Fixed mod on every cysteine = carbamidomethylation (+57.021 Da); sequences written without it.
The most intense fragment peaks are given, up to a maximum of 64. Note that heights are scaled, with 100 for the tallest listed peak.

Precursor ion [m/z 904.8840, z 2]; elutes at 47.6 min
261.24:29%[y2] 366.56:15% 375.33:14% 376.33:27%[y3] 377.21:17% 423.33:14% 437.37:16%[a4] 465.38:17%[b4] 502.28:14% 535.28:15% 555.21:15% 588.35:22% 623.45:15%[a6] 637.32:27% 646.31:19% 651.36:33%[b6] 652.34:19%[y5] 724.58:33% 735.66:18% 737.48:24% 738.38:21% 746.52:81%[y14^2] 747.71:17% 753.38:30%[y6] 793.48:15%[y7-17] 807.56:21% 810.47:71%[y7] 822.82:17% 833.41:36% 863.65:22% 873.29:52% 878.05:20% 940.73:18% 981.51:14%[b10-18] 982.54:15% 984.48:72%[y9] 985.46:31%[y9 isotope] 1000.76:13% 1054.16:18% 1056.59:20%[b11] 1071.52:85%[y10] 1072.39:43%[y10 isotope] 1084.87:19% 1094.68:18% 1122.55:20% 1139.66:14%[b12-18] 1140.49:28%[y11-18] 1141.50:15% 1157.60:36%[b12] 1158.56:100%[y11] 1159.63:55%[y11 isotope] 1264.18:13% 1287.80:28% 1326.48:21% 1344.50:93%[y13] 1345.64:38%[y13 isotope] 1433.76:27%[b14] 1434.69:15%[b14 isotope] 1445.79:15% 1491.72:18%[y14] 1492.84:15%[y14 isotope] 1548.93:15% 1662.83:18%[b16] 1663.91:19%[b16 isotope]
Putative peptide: FAVFGESSSSGTEM(ox)N(deam)NK
Match probability: 0.60
Alternative assignments: FAVFGESSSSGTEM(ox)NN(deam)K, 0.35
The doubt is over which residue is modified.
Protein's organism: Sus scrofa

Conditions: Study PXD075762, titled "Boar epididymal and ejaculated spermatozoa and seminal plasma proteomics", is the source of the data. Material from Sus scrofa domesticus was analysed. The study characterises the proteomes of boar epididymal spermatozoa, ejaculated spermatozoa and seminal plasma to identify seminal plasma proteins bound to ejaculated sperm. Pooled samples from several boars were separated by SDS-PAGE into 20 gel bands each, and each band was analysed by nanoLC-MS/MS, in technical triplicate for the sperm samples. Cleavage enzyme: trypsin. The mass spectrometer used was LTQ Orbitrap Velos, with CID as the fragmentation method. Expect fragment mass errors of up to 0.5 m/z.